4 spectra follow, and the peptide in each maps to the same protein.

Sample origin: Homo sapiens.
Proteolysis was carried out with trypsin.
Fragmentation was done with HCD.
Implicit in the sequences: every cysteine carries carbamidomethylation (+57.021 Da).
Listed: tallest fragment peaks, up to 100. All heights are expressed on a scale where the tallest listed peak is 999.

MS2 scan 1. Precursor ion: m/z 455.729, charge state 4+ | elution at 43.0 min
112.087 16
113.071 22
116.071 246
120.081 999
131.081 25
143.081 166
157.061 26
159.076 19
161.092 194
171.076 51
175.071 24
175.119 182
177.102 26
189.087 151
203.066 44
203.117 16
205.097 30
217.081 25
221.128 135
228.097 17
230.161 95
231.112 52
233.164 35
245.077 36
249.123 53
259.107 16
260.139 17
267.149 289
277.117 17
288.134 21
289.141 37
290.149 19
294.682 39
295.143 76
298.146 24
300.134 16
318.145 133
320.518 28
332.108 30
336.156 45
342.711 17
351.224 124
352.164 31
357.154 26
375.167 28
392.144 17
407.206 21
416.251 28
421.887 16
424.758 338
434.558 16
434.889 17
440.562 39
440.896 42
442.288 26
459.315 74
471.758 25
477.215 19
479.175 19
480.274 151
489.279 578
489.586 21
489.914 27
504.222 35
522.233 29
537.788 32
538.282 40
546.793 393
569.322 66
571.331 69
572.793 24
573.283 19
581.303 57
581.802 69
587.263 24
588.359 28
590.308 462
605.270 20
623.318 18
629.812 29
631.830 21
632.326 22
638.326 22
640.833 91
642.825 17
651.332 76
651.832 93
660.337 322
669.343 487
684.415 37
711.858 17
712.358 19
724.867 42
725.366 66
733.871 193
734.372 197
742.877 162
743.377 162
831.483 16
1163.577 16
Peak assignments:
175.12	y1 +R
459.32	y3 +KR
230.16	y3++
588.36	y4 +E
294.68	y4++
351.22	y5++ +I
424.76	y6++ +F
489.28	y7++ +E
546.79	y8++ +D
590.31	y9++ +S
640.83	y10++ +T
669.34	y11++ +G
742.88	y12++ +F
189.09	b2 +ST
336.16	b3 +F
442.29	y3-NH3
571.33	y4-NH3
684.42	y5-NH3
342.71	y5-NH3++
831.48	y6-NH3
480.27	y7-H2O++
537.79	y8-H2O++
538.28	y8-NH3++
581.30	y9-H2O++
631.83	y10-H2O++
660.34	y11-H2O++
733.87	y12-H2O++
171.08	b2-H2O
318.15	b3-H2O
522.23	b5-H2O
161.09	a2
131.08	internal GT-CO
159.08	internal GT
175.07	internal SD-CO
177.10	internal FG-CO
203.07	internal SD
205.10	internal FG
217.08	internal DE-CO
221.13	internal TF-CO
231.11	internal TF-H2O
245.08	internal DE
249.12	internal TF
259.11	internal EF-H2O
267.15	internal FF-CO
277.12	internal EF
295.14	internal FF
332.11	internal SDE
352.16	internal FFG
392.14	internal DEF
479.18	internal SDEF
112.09	imm(R-NH3)
120.08	imm(F)
581.80	y9-H2O++ isotope
632.33	y10-H2O++ isotope
734.37	y12-H2O++ isotope
743.38	y12++ isotope
Peptide matches:
1. STFFGTSDEFIEKRR (confidence 99%)

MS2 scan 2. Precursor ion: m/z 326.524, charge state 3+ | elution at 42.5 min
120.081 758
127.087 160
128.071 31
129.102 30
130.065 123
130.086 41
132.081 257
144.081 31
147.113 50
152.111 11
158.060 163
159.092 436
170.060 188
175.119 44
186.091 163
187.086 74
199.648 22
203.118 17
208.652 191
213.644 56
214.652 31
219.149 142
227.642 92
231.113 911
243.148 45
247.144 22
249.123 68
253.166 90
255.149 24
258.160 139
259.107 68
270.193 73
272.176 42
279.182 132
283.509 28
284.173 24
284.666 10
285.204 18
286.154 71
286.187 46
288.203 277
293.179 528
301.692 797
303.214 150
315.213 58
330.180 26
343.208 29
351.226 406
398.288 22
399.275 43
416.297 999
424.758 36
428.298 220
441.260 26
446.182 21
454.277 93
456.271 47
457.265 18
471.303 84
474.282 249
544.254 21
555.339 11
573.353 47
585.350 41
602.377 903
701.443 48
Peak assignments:
147.11	y1 +K
303.21	y2 +R
152.11	y2++
416.30	y3 +L
208.65	y3++
602.38	y4 +W
301.69	y4++
701.44	y5 +V
351.23	y5++
424.76	y6++ +F
283.51	y6+++
129.10	y1-H2O
130.09	y1-NH3
285.20	y2-H2O
286.19	y2-NH3
398.29	y3-H2O
399.28	y3-NH3
585.35	y4-NH3
293.18	y4-NH3++
259.11	b2-H2O
544.25	b4-H2O
249.12	a2
219.15	internal FV-CO
247.14	internal FV
258.16	internal VW-CO
270.19	internal LR
286.15	internal VW
456.27	internal WLR
555.34	internal VWLR
120.08	imm(F)
159.09	imm(W)
Peptide matches:
1. EFVWLRK (confidence 99%)

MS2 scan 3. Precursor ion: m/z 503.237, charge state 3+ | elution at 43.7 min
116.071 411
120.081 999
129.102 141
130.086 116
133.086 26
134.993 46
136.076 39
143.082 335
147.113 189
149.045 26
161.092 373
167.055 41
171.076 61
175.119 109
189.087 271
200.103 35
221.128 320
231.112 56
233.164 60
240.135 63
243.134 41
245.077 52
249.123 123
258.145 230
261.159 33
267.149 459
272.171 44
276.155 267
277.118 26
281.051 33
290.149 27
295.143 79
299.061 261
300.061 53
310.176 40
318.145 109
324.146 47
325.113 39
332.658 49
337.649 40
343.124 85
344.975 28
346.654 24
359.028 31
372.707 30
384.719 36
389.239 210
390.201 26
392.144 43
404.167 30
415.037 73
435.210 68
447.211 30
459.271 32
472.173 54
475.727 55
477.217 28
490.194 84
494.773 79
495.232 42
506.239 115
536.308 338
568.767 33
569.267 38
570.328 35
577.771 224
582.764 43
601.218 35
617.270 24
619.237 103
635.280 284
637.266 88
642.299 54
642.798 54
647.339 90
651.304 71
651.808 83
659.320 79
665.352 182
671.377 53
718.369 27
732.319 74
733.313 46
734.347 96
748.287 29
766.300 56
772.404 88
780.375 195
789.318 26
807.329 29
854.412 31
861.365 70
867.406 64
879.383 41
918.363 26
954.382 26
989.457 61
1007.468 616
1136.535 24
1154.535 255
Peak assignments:
147.11	y1 +K
276.16	y2 +E
389.24	y3 +I
536.31	y4 +F
665.35	y5 +E
780.38	y6 +D
867.41	y7 +S
189.09	b2 +ST
129.10	y1-H2O
130.09	y1-NH3
258.15	y2-H2O
647.34	y5-H2O
475.73	y8-H2O++
1007.47	y9-H2O
1154.54	y10-H2O
577.77	y10-H2O++
651.30	y11-H2O++
171.08	b2-H2O
318.15	b3-H2O
954.38	b9-H2O
161.09	a2
221.13	internal TF-CO
231.11	internal TF-H2O
233.16	internal FI-CO
243.13	internal IE
245.08	internal DE
249.12	internal TF
261.16	internal FI
267.15	internal FF-CO
277.12	internal EF
295.14	internal FF
390.20	internal EFI
392.14	internal DEF
120.08	imm(F)
651.81	y11-H2O++ isotope
Peptide matches:
1. STFFGTSDEFIEK (confidence 99%)

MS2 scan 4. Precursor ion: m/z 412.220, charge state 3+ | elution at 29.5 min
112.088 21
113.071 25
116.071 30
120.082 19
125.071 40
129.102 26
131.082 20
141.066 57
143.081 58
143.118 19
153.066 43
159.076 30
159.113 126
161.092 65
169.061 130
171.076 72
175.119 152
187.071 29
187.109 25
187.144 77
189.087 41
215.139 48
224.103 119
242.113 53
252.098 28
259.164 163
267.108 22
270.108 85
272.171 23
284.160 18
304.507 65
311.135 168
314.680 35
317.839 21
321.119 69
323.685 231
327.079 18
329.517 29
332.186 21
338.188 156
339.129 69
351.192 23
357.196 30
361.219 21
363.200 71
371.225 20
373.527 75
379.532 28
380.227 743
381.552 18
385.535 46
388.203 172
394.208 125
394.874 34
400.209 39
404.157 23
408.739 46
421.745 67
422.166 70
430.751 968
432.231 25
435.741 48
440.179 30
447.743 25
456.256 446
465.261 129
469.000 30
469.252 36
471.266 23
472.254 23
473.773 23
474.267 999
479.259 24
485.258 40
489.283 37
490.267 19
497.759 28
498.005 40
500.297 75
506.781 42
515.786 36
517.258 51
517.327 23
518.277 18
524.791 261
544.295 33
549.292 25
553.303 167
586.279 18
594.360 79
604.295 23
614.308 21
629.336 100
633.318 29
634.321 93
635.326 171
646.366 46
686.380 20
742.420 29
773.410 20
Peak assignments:
175.12	y1 +R
259.16	y4++ +SVR
646.37	y5 +Q(+0.98)
323.69	y5++
380.23	y6++ +L
430.75	y7++ +T
474.27	y8++ +S
524.79	y9++ +T
553.30	y10++ +G
187.07	b2 +EG
500.30	y4-NH3
629.34	y5-NH3
314.68	y5-H2O++
742.42	y6-NH3
371.23	y6-H2O++
421.75	y7-H2O++
465.26	y8-H2O++
515.79	y9-H2O++
544.30	y10-H2O++
169.06	b2-H2O
270.11	b3-H2O
159.08	a2
159.11	internal SV-CO
161.09	internal TS-CO
171.08	internal TS-H2O
187.11	internal SV
187.14	internal TL-CO
189.09	internal TS
215.14	internal TL
472.25	internal Q(+0.98)SVR
112.09	imm(R-NH3)
Peptide matches:
1. EGTSTLQ(+0.98)SVRR (confidence 99%)

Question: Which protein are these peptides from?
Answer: Sorting nexin-11 (SNX11, Q9Y5W9).

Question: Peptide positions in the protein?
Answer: EFVWLRK (62-68), STFFGTSDEFIEK (86-98), STFFGTSDEFIEKRR (86-100), EGTSTLQSVRR (239-249).

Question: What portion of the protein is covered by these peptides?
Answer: The covered part amounts to 33 of 270 residues (12%).